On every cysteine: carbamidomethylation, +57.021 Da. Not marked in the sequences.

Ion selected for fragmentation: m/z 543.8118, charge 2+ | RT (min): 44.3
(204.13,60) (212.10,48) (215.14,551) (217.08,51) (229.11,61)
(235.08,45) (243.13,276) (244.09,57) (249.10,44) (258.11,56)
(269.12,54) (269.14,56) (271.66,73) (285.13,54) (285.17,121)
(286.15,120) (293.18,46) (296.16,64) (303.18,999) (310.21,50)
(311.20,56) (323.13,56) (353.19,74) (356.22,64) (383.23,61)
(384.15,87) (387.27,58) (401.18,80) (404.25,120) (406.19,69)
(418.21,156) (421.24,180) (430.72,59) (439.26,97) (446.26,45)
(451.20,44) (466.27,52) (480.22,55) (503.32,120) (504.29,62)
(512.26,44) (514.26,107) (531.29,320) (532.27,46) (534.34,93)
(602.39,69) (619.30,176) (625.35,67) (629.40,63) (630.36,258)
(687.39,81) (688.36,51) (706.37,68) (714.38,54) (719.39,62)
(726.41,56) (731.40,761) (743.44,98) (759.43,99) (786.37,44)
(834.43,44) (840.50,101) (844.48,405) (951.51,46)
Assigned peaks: 215.14 a2, 243.13 b2, 285.17 y2-H2O, 286.15 y2-NH3, 303.18 y2, 356.22 b3, 401.18 y3-NH3, 418.21 y3, 439.26 b4-H2O, 514.26 y4-NH3, 531.29 y4, 630.36 y5, 714.38 y6-NH3, 731.40 y6, 844.48 y7
Likeliest peptide: ELITVLDQR, probability 99%
Mods: none
Chemical formula: C47H83N13O16
Calculated mass: 1085.6081 Da
Error: +0.9 ppm
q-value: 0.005
Order not shown by the fragments: E1-L2, Q8-R9

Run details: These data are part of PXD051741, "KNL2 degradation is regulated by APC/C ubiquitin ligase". The biological source of the sample is Arabidopsis thaliana. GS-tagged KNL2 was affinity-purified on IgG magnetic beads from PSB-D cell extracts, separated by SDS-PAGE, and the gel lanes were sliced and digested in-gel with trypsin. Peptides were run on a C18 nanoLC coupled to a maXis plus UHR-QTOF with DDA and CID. Experimental condition: extract: IgG bead affinity purification, in-gel tryptic digest. Proteins were digested with trypsin. Measurements were performed with maXis as the instrument.